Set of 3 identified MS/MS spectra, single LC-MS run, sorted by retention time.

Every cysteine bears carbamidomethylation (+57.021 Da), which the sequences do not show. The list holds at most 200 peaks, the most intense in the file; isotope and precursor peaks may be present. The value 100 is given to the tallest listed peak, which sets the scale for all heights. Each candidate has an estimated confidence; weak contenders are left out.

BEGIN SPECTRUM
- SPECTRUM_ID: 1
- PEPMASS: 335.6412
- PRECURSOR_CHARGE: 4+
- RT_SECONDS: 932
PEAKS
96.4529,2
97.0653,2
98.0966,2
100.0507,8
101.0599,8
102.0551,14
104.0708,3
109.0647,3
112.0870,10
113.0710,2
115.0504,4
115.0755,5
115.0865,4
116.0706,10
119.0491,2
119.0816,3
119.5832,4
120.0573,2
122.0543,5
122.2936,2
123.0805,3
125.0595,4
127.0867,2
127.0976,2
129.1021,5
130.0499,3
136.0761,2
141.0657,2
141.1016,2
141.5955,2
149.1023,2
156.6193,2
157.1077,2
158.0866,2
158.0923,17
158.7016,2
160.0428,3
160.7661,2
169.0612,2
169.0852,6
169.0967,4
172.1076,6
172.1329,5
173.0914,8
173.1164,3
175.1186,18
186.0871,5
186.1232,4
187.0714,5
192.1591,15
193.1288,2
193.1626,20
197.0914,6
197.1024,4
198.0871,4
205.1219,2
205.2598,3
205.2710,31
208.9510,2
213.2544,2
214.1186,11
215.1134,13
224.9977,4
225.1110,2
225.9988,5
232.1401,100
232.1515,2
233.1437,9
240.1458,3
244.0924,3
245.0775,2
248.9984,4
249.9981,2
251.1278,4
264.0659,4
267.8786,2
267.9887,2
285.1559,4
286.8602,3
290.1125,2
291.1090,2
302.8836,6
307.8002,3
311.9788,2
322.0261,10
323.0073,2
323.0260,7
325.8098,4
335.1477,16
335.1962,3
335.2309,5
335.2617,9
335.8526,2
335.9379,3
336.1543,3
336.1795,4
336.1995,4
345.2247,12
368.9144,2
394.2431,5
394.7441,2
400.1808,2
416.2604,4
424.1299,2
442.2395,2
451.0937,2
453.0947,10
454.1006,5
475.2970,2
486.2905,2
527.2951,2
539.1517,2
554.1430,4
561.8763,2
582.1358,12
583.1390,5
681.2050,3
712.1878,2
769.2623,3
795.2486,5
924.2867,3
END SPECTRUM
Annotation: 232.1401 [y2] | 175.1186 [y1] | 158.0923 [y1-NH3] | 102.0551 [immonium E] | 215.1134 [y2-NH3] | 582.1358 [b5] | 345.2247 [y3] | 214.1186 [b2] | 453.0947 [b4] | 112.0870 [immonium R-NH3] | 233.1437 [y2 iso1] | 197.0914 [b2-NH3] | 583.1390 [b5 iso1] | 454.1006 [b4 iso1] | 795.2486 [b8] | 416.2604 [y4] | 285.1559 [b3] | 186.1232 [a2] | 554.1430 [a5] | 681.2050 [b6] | 173.1164 [y3++] | 244.0924 [int. GGE] | 924.2867 [b9] | 527.2951 [y5-H2O] | 157.1077 [y1-H2O]
Top hit: VNADEVGGEALGR + an iron(III) ion in place of three protons (+52.911 Da) (site open) 0.90

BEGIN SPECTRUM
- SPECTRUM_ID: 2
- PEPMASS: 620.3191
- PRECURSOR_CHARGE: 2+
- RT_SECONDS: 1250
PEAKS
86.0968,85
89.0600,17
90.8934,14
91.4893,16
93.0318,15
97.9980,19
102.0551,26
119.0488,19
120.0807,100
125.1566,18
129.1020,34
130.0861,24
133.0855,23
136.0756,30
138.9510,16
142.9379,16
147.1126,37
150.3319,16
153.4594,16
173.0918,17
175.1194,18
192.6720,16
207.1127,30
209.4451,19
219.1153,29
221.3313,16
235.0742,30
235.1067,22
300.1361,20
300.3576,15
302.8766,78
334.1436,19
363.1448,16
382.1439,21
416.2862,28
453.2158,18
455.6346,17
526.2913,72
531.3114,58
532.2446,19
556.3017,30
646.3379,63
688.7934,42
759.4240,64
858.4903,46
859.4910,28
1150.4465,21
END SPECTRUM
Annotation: 120.0807 [immonium F] | 86.0968 [immonium L/I] | 759.4240 [y7] | 646.3379 [y6] | 531.3114 [y5] | 858.4903 [y8] | 147.1126 [y1] | 129.1020 [y1-H2O] | 207.1127 [a2] | 235.0742 [int. SM(ox)] | 859.4910 [y8 iso1] | 416.2862 [y4] | 130.0861 [y1-NH3] | 235.1067 [b2] | 382.1439 [b3] | 334.1436 [int. SM(ox)V]
Top hit: FSM(ox)VIDN(deam)GIVK 0.99
Species: Mus musculus

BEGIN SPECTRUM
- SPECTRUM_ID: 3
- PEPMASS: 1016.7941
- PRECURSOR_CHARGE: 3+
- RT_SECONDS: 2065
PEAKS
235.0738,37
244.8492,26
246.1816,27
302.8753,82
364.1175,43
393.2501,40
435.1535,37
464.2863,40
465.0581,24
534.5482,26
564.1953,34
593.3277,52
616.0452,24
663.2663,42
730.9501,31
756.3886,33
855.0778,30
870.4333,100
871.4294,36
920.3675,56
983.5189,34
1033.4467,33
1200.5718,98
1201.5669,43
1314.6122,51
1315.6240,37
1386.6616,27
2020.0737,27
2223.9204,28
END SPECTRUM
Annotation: 870.4333 [y7] | 1200.5718 [y10] | 920.3675 [b8] | 593.3277 [y5] | 1314.6122 [y11] | 1201.5669 [y10 iso1] | 364.1175 [b3] | 663.2663 [b6] | 464.2863 [y4] | 393.2501 [y3] | 435.1535 [b4] | 235.0738 [b2] | 1315.6240 [y11 iso1] | 871.4294 [y7 iso1] | 983.5189 [y8] | 564.1953 [b5] | 1033.4467 [b9] | 756.3886 [y6] | 246.1816 [y2]
Top hit: M(ox)SEAEVEQLLSGQEDANGCINYEAFVK selected as M+1 0.98
Species: Mus musculus

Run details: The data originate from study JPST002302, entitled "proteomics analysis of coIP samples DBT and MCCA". The sample under study is from Mus musculus. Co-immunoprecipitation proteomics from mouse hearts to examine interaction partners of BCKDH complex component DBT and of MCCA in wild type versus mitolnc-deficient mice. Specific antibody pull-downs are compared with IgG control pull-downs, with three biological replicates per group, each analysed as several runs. Conditions of this sample: treatment: IgG control pull-down. Proteolytic enzyme: trypsin. Spectra were recorded on Q Exactive using HCD fragmentation.